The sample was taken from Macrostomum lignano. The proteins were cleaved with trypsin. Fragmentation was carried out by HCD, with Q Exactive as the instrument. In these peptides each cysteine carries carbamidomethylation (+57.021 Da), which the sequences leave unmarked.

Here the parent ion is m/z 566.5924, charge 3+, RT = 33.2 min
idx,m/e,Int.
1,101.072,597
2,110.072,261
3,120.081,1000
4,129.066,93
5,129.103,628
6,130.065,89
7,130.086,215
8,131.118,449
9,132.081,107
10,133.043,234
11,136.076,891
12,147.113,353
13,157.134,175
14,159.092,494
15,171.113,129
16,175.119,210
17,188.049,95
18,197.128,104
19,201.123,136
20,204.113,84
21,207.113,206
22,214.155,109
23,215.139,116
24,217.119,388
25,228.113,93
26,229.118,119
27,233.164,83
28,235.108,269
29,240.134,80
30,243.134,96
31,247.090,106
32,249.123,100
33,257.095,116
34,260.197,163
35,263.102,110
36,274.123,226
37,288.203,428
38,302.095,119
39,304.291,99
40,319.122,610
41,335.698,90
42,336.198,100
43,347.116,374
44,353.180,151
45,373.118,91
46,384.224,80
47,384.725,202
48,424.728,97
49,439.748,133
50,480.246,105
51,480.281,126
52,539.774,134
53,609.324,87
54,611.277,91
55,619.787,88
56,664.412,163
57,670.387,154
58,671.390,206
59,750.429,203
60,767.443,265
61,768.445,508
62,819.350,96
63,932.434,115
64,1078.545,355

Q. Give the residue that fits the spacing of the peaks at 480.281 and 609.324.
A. Difference 129.043, in line with glutamate (E) (residue mass 129.043).

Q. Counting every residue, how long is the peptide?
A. 13 residues in total.

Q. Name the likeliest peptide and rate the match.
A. ICWCPDEKEGYIK
P(correct): 99%

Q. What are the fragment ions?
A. [(129.103, "y1-H2O"), (130.086, "y1-NH3"), (133.043, "imm C(cam)"), (136.076, "imm Y"), (147.113, "y1"), (159.092, "imm W"), (260.197, "y2"), (274.123, "b2"), (373.118, "int CPD"), (424.728, "y7-H2O++"), (480.281, "y4"), (539.774, "y9++"), (609.324, "y5"), (611.277, "y10-NH3++"), (619.787, "y10++"), (1078.545, "y9")]

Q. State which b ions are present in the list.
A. b2.

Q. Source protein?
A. Paramyosin (A0A1I8JI03), residues 64 to 76 (other genes whose proteins hold it: 3).

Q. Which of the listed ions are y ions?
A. y1, y2, y4, y5, y9 and y10.

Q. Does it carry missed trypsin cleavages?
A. 1 skipped, after K8.